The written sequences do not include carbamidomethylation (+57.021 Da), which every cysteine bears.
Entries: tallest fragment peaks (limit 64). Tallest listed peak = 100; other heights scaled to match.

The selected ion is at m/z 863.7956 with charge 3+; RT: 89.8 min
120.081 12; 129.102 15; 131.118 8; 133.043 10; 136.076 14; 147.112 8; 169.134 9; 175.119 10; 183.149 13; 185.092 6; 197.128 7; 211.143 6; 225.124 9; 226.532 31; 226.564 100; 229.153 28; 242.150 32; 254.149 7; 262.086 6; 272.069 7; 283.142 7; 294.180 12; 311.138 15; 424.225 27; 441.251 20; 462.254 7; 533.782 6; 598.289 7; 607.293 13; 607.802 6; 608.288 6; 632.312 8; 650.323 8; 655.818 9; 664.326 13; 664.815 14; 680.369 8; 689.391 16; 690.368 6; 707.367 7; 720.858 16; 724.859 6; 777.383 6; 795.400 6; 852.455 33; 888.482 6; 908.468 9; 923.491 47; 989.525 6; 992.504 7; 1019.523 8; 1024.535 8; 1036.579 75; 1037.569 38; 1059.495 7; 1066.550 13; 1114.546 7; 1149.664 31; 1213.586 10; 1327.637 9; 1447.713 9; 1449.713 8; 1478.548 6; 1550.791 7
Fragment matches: y1 147.11, y6 689.39, y8 923.49, y8 2+ 462.25, y9 1036.58, y10 1149.66, b7 680.37, b9 852.46, b11 1066.55, b11 2+ 533.78, b12 1213.59, b12 2+ 607.29, b13 1327.64, b13 2+ 664.33, b14 2+ 720.86, y1-H2O 129.10, b3-H2O 254.15, b12-H2O 2+ 598.29, b13-NH3 2+ 655.82, imm. Y 136.08
Interpretation: GTIGTIHATDVM(ox)NLILAYSGRLEK - 0.45; GTLGTIHATDVM(ox)NLILAYSGRLEK - 0.45
Mass alone cannot separate the I and L versions.

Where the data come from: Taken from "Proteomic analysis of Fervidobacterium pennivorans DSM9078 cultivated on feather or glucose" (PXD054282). Sample: Fervidobacterium pennivorans DSM 9078. Experimental condition: strain: DSM 9078; genome: CP003260. Proteins were proteolysed with trypsin. The mass spectrometer used for acquisition was Orbitrap Exploris 480.